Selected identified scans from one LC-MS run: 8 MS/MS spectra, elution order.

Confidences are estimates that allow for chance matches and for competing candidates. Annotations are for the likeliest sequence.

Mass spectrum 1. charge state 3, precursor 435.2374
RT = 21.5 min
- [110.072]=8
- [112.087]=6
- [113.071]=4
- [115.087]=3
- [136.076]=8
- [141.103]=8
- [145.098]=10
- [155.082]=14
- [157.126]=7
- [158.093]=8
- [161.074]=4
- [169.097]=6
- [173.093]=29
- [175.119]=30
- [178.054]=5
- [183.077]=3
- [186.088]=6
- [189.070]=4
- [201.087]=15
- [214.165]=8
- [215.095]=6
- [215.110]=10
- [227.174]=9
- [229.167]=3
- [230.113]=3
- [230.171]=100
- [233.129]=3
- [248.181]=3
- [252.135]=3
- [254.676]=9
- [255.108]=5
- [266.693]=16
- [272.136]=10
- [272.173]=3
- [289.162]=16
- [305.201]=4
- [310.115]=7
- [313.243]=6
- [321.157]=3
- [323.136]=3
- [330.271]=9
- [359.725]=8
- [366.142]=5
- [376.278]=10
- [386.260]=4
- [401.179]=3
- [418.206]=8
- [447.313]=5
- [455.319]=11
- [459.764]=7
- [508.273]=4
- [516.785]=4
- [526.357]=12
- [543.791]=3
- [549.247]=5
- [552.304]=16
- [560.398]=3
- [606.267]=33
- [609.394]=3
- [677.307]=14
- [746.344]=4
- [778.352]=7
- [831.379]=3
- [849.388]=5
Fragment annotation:
m/z 175.119: y1 +R
m/z 289.162: y2 +N
m/z 418.206: y3 +E
m/z 549.247: y4 +M
m/z 606.267: y5 +G
m/z 677.307: y6 +A
m/z 778.352: y7 +T
m/z 849.388: y8 +A
m/z 455.319: b2 +K(tmt)P
m/z 526.357: b3 +A
m/z 508.273: b8++
m/z 158.093: y1-NH3
m/z 272.136: y2-NH3
m/z 401.179: y3-NH3
m/z 831.379: y8-H2O
m/z 254.676: b3-H2O++
m/z 609.394: b4-H2O
m/z 305.201: b4-H2O++
m/z 330.271: a1
m/z 230.113: internal-TAG
m/z 112.087: imm(R-NH3)
m/z 230.171: intact tag
Interpretation: K(tmt)PATAGMENR
Estimated confidence: 95%
Also possible: (tmt)-KPATAGMENR (prob. 5%)
Intensity explained: 51%
Cleavages seen: 8 of 9
Measured neutral mass: 1302.690 Da

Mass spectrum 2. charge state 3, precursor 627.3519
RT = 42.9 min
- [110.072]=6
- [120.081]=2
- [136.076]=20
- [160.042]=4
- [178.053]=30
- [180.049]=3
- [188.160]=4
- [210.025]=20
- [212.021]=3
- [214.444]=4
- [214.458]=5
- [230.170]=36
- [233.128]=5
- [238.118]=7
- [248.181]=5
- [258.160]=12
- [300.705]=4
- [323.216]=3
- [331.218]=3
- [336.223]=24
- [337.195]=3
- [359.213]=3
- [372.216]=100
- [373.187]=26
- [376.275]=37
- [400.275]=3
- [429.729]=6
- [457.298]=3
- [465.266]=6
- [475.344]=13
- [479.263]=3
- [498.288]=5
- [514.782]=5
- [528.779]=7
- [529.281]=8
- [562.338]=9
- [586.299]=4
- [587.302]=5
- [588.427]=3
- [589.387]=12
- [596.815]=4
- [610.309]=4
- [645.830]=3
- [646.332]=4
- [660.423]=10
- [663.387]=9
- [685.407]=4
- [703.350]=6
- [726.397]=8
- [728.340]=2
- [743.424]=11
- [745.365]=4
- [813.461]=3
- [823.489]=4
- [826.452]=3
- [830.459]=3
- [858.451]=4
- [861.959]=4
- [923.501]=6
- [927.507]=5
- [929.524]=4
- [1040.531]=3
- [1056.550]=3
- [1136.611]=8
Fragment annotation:
m/z 376.275: y1 +K(tmt)
m/z 475.344: y2 +V
m/z 589.387: y3 +N
m/z 660.423: y4 +A
m/z 823.489: y5 +Y
m/z 1136.611: y8 +PSE
m/z 359.213: b1 +(tmt)-E
m/z 258.160: b2++ +R
m/z 743.424: b4 +LD
m/z 372.216: b4++
m/z 927.507: b6 +PS
m/z 1056.550: b7 +E
m/z 528.779: b7++
m/z 610.309: b8++ +Y
m/z 645.830: b9++ +A
m/z 498.288: b2-NH3
m/z 726.397: b4-NH3
m/z 331.218: a1
m/z 136.076: imm(Y)
m/z 230.170: intact tag
m/z 529.281: b7++ isotope
m/z 646.332: b9++ isotope
Interpretation: (tmt)-ERLDPSEYANVK(tmt) isolated at M+1
Estimated confidence: 99%
Also possible: none
Intensity explained: 55%
Cleavages seen: 9 of 11
Measured neutral mass: 1879.034 Da (M+1 peak)

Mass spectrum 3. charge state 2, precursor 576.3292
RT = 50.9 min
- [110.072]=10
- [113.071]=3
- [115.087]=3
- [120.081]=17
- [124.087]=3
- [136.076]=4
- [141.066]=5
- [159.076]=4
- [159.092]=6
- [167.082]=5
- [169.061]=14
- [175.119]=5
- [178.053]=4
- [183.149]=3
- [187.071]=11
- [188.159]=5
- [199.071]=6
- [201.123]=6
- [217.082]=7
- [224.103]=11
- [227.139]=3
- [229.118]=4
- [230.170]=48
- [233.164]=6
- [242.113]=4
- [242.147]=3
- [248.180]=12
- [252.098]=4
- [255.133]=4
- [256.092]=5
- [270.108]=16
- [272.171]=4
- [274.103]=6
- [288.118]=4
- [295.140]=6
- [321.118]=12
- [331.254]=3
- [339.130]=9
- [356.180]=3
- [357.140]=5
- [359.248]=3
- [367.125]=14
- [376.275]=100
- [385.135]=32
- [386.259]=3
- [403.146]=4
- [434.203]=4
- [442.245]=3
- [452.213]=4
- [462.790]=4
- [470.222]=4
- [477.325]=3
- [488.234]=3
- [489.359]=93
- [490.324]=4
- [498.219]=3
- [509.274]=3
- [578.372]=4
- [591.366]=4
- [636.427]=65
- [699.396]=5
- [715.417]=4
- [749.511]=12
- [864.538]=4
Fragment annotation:
m/z 376.275: y1 +K(tmt)
m/z 489.359: y2 +L
m/z 636.427: y3 +F
m/z 749.511: y4 +L
m/z 864.538: y5 +D
m/z 187.071: b2 +EG
m/z 288.118: b3 +T
m/z 403.146: b4 +D
m/z 359.248: y1-NH3
m/z 169.061: b2-H2O
m/z 270.108: b3-H2O
m/z 385.135: b4-H2O
m/z 498.219: b5-H2O
m/z 159.076: a2
m/z 199.071: internal-TD-H2O
m/z 201.123: internal-DL-CO
m/z 217.082: internal-TD
m/z 229.118: internal-DL
m/z 256.092: internal-GTD-H2O
m/z 274.103: internal-GTD
m/z 120.081: imm(F)
m/z 230.170: intact tag
Interpretation: EGTDLFLK(tmt)
Estimated confidence: 99%
Also possible: none
Intensity explained: 69%
Cleavages seen: 6 of 7
Measured neutral mass: 1150.644 Da

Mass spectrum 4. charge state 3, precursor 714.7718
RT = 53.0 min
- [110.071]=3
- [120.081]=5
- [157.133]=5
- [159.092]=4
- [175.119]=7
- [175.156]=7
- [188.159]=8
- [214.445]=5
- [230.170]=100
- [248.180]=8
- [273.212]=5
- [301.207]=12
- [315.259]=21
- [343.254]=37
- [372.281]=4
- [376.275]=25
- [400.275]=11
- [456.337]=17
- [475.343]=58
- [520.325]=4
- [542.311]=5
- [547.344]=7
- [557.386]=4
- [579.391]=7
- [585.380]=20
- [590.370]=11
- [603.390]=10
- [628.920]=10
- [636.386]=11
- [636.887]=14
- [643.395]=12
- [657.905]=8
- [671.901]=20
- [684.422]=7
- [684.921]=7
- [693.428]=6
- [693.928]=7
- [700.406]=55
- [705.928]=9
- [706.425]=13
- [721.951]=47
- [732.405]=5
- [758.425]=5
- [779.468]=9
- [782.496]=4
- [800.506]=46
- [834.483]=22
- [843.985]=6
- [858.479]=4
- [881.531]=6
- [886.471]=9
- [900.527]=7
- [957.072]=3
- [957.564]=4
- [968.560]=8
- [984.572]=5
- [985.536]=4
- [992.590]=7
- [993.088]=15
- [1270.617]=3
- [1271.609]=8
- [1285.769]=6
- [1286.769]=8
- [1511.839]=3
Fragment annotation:
m/z 376.275: y1 +K(tmt)
m/z 475.343: y2 +V
m/z 590.370: y3 +D
m/z 800.506: y5 +PL
m/z 579.391: y6++ +K(tmt)
m/z 628.920: y7++ +V
m/z 721.951: y9++ +GE
m/z 779.468: y10++ +N(deam)
m/z 843.985: y11++ +E
m/z 900.527: y12++ +L
m/z 343.254: b1 +(tmt)-I
m/z 456.337: b2 +L
m/z 585.380: b3 +E
m/z 700.406: b4 +N(deam)
m/z 886.471: b6 +GE
m/z 985.536: b7 +V
m/z 671.901: b8++ +K(tmt)
m/z 834.483: b11++ +PLD
m/z 782.496: y5-H2O
m/z 684.921: y8-NH3++
m/z 315.259: a1
m/z 557.386: a3
m/z 858.479: a6
m/z 643.395: internal-GEVK(tmt)
m/z 230.170: intact tag
Interpretation: (tmt)-ILEN(deam)GEVK(tmt)PLDVK(tmt)
Estimated confidence: 99%
Also possible: none
Intensity explained: 67%
Cleavages seen: 10 of 12
Measured neutral mass: 2141.294 Da

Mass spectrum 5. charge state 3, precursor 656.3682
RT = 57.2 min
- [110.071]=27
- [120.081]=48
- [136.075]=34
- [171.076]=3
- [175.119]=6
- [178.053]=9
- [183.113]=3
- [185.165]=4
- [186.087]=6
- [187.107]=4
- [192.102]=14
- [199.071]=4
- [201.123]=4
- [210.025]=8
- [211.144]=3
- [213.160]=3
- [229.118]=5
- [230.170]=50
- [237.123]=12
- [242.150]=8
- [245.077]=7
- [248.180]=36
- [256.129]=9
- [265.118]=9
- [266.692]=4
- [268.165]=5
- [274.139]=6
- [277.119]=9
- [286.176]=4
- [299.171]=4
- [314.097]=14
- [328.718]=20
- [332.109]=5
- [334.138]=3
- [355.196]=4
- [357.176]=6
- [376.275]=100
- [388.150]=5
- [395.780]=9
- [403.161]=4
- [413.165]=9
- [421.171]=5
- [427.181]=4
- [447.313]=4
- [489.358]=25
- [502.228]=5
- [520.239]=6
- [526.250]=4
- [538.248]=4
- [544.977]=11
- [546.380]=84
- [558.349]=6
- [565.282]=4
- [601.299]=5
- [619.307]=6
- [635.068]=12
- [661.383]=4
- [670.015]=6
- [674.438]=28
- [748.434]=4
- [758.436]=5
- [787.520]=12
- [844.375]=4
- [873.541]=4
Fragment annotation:
m/z 376.275: y1 +K(tmt)
m/z 489.358: y2 +I
m/z 546.380: y3 +G
m/z 674.438: y4 +Q
m/z 787.520: y5 +I
m/z 265.118: b2 +YT
m/z 538.248: b5 +SSV
m/z 334.138: b3-H2O
m/z 421.171: b4-H2O
m/z 520.239: b5-H2O
m/z 619.307: b6-H2O
m/z 237.123: a2
m/z 185.165: internal-VI-CO
m/z 186.087: internal-QG
m/z 187.107: internal-SV
m/z 201.123: internal-ID-CO
m/z 213.160: internal-VI
m/z 229.118: internal-ID
m/z 242.150: internal-IQ
m/z 245.077: internal-DE
m/z 256.129: internal-SSV-H2O
m/z 268.165: internal-SVV-H2O
m/z 274.139: internal-SSV
m/z 286.176: internal-SVV
m/z 299.171: internal-IQG
m/z 314.097: internal-DES-H2O
m/z 332.109: internal-DES
m/z 136.075: imm(Y)
m/z 230.170: intact tag
Interpretation: YTSSVVIDESVIQGIK(tmt)
Estimated confidence: 90%
Also possible: none
Intensity explained: 60%
Cleavages seen: 7 of 15
Measured neutral mass: 1966.083 Da

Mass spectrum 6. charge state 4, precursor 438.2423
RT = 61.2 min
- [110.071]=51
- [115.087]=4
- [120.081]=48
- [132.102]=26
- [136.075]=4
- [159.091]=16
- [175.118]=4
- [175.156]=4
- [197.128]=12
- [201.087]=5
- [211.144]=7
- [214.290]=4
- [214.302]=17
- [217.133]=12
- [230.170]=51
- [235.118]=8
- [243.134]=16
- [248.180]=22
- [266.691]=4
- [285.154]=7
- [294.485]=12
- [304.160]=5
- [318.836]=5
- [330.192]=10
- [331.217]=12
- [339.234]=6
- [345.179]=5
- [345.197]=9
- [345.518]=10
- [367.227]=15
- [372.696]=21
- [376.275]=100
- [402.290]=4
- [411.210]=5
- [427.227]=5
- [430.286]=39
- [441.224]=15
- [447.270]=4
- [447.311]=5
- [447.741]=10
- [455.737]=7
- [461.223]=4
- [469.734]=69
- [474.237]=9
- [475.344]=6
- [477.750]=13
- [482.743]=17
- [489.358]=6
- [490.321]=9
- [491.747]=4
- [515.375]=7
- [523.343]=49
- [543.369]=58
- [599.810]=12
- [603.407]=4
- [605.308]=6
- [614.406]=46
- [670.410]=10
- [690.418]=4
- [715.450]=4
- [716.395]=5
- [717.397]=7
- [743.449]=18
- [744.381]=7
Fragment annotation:
m/z 376.275: y1 +K(tmt)
m/z 523.343: y2 +F
m/z 670.410: y3 +F
m/z 345.197: b1 +(tmt)-D
m/z 474.237: b2 +E
m/z 744.381: b5 +GGR
m/z 372.696: b5++
m/z 441.224: b6++ +H
m/z 294.485: b6+++
m/z 491.747: b7++ +T
m/z 482.743: b7-H2O++
m/z 110.071: imm(H)
m/z 120.081: imm(F)
m/z 230.170: intact tag
Interpretation: (tmt)-DEGGRHTPFFK(tmt) isolated at M+1
Estimated confidence: 99%
Also possible: none
Intensity explained: 40%
Cleavages seen: 8 of 10
Measured neutral mass: 1748.940 Da (M+1 peak)

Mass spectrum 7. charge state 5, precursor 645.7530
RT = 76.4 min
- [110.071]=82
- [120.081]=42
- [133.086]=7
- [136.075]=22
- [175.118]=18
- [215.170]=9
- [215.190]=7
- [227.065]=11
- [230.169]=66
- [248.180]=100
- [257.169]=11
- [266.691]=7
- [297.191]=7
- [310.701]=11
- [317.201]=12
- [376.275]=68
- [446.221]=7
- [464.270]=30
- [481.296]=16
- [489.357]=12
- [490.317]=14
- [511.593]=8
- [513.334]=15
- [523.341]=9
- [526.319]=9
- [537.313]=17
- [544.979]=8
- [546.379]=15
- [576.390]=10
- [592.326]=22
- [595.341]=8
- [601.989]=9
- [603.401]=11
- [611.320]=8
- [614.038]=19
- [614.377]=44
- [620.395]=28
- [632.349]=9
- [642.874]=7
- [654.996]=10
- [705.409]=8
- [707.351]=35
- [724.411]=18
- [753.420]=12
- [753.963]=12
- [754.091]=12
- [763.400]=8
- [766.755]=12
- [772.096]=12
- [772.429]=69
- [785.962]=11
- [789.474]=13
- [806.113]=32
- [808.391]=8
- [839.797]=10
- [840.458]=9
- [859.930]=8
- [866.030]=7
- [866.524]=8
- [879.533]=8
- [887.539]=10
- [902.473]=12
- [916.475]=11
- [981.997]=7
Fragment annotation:
m/z 376.275: y1 +K(tmt)
m/z 513.334: y2 +H
m/z 257.169: y2++
m/z 789.474: y4 +YL
m/z 785.962: y11++
m/z 614.038: y13+++ +LR
m/z 772.096: y19+++
m/z 317.201: b1 +(tmt)-S
m/z 464.270: b2 +F
m/z 592.326: b3 +Q
m/z 707.351: b4 +D
m/z 110.071: imm(H)
m/z 120.081: imm(F)
m/z 136.075: imm(Y)
m/z 230.169: intact tag
m/z 614.377: y13+++ isotope
m/z 772.429: y19+++ isotope
Interpretation: (tmt)-SFQDTTGSGTGDLRGVIQRLDYLHK(tmt) isolated at M+2
Estimated confidence: 90%
Also possible: none
Intensity explained: 49%
Cleavages seen: 10 of 24
Measured neutral mass: 3223.729 Da (M+2 peak)

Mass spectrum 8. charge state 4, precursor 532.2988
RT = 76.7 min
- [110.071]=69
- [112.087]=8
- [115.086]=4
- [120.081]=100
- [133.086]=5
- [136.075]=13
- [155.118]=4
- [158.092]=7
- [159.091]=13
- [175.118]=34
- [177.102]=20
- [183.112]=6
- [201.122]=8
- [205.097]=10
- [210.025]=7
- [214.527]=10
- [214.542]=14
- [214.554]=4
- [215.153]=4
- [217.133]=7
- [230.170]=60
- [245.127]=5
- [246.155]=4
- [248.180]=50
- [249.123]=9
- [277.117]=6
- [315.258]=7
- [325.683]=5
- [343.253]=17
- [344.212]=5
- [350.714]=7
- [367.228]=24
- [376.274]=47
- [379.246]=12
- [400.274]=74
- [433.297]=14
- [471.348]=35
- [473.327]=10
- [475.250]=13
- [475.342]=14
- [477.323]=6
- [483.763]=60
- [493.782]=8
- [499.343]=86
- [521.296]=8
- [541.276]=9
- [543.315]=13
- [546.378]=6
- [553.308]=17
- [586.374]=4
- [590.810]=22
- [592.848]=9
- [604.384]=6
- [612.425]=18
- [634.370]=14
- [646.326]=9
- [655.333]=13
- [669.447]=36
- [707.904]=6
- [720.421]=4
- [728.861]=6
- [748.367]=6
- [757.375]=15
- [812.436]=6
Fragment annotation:
m/z 175.118: y1 +R
m/z 246.155: y2 +A
m/z 350.714: y6++
m/z 483.763: y8++ +HE
m/z 541.276: y9++ +D
m/z 590.810: y10++ +V
m/z 655.333: y11++ +E
m/z 728.861: y12++ +F
m/z 757.375: y13++ +G
m/z 343.253: b1 +(tmt)-L
m/z 400.274: b2 +G
m/z 499.343: b3 +V
m/z 612.425: b4 +L
m/z 669.447: b5 +G
m/z 158.092: y1-NH3
m/z 812.436: y7-NH3
m/z 475.250: y8-NH3++
m/z 646.326: y11-H2O++
m/z 748.367: y13-H2O++
m/z 315.258: a1
m/z 471.348: a3
m/z 177.102: internal-GF-CO
m/z 205.097: internal-GF
m/z 249.123: internal-FE-CO
m/z 277.117: internal-FE
m/z 110.071: imm(H)
m/z 112.087: imm(R-NH3)
m/z 120.081: imm(F)
m/z 230.170: intact tag
Interpretation: (tmt)-LGVLGFEVDHERNLAAR isolated at M+1
Estimated confidence: 99%
Also possible: none
Intensity explained: 67%
Cleavages seen: 12 of 16
Measured neutral mass: 2125.166 Da (M+1 peak)

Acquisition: The peptides result from digestion with trypsin.